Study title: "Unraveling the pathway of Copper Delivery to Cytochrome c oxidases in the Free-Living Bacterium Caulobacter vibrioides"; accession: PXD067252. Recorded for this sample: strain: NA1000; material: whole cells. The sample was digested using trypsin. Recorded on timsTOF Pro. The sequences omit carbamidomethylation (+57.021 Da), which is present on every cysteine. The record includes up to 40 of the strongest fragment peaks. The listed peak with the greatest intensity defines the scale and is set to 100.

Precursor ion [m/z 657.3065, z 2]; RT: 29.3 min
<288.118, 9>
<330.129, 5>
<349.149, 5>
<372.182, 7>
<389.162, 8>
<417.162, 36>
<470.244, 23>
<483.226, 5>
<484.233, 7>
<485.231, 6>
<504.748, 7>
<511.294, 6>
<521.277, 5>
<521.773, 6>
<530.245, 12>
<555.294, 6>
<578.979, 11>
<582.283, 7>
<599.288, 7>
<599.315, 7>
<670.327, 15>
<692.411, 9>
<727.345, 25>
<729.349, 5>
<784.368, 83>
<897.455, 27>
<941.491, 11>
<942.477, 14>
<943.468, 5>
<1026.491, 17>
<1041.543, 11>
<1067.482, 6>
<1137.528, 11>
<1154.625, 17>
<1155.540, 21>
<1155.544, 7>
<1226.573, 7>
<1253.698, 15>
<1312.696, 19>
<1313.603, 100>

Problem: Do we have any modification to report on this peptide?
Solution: No reportable modification.

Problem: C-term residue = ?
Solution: Arginine [R].

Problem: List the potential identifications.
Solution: SAEELGGAETHGR, probability 99%

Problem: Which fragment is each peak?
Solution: [(288.118, "b3"), (330.129, "AEE internal"), (417.162, "b4"), (470.244, "y4"), (504.748, "y10-H2O²⁺"), (530.245, "b5"), (599.288, "y5"), (670.327, "y6"), (727.345, "y7"), (784.368, "y8"), (897.455, "y9"), (1026.491, "y10"), (1137.528, "y11-H2O"), (1155.540, "y11"), (1226.573, "y12"), (1313.603, "p")]

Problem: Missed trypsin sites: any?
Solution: No.